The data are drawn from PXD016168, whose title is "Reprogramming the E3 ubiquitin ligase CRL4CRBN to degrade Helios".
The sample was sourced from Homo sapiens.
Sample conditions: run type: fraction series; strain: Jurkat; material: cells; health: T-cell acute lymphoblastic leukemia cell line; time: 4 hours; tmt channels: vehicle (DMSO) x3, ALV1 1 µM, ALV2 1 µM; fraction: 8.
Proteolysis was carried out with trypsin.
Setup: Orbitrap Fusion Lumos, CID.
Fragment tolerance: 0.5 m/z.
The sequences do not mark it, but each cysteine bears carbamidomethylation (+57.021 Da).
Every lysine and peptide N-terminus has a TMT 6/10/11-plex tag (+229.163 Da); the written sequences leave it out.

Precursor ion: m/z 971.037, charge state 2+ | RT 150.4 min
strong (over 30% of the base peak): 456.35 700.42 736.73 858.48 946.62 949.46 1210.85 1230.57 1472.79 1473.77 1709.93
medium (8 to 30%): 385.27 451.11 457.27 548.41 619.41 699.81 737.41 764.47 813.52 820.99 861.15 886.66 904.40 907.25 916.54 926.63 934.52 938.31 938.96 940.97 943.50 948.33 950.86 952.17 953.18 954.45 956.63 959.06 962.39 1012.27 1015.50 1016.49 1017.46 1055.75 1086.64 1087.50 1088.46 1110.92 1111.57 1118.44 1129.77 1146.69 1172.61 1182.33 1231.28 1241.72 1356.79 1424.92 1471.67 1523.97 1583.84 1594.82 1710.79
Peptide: QNLDLLEQLQVAN(+0.98)GR
Posterior probability: 0.98
Chemical formula: C80[13C]4H142N23[15N]O28 | Calculated monoisotopic mass: 1940.0530 Da | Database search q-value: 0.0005 | Protein match: TBC1 domain family member 1 (TBC1D1, Q86TI0) | Protein positions: 1093-1107 | Species: Homo sapiens | Observed mass: 1940.059 Da
Fragment matches:
b4 700.42
b5 813.52
b6 926.63
y9 1015.50
b7 1055.75
y10-NH3 1111.57
y11 1241.72
y12 1356.79
b10 1424.92
b11 1523.97
y14 1583.84
b12 1594.82
b13 1709.93
b13 13C 1710.79